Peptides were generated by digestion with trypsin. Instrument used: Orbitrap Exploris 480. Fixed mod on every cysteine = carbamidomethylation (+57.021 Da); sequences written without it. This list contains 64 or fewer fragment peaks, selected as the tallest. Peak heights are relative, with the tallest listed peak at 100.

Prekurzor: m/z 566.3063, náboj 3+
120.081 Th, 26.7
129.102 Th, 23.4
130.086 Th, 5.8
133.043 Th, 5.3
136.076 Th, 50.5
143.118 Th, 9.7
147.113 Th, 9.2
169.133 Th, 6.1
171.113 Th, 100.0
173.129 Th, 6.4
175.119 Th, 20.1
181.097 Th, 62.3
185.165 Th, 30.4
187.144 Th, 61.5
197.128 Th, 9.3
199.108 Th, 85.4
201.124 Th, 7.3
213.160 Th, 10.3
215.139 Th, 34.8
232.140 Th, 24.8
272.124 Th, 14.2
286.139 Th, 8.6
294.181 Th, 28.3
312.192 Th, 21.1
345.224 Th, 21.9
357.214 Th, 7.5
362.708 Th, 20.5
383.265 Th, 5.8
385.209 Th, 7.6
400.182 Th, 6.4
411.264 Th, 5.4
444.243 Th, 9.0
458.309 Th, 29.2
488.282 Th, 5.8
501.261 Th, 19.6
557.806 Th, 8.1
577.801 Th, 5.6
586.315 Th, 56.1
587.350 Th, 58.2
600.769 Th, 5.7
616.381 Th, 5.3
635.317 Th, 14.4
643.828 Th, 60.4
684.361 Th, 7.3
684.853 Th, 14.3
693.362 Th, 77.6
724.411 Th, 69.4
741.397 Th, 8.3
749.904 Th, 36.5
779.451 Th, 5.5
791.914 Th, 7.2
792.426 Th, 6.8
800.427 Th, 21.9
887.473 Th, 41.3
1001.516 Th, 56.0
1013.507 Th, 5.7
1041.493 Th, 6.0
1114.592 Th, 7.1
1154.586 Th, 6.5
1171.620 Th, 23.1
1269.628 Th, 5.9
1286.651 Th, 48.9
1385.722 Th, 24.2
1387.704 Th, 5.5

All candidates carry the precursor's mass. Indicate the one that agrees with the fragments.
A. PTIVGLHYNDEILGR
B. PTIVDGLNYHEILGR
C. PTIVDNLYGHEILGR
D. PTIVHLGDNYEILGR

Answer B: PTIVDGLNYHEILGR. Matched b and y ion counts: 15 for A, 25 for B, 19 for C and 15 for D.

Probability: 99%
Peak identities: Y immonium (136.076), a2 (171.113), y1 (175.119), b2-H2O (181.097), internal IV-CO (185.165), internal TI-CO (187.144), internal TI-H2O (197.128), b2 (199.108), internal IV (213.160), internal TI (215.139), y2 (232.140), internal VDG (272.124), internal DGL (286.139), y5 2+ (294.181), b3 (312.192), y3 (345.224), y6 2+ (362.708), a4 (383.265), internal IVDG (385.209), internal DGLN (400.182), b4 (411.264), y7 2+ (444.243), y4 (458.309), y8 2+ (501.261), y9 2+ (557.806), y10-NH3 2+ (577.801), y10 2+ (586.315), y5 (587.350), y11-NH3 2+ (635.317), y11 2+ (643.828), y12-H2O 2+ (684.361), y12-NH3 2+ (684.853), y12 2+ (693.362), y6 (724.411), y13-NH3 2+ (741.397), y13 2+ (749.904), y14-NH3 2+ (791.914), b8-H2O (792.426), y14 2+ (800.427), y7 (887.473), y8 (1001.516), y9 (1114.592), y10-NH3 (1154.586), y10 (1171.620), y11-NH3 (1269.628), y11 (1286.651), y12 (1385.722)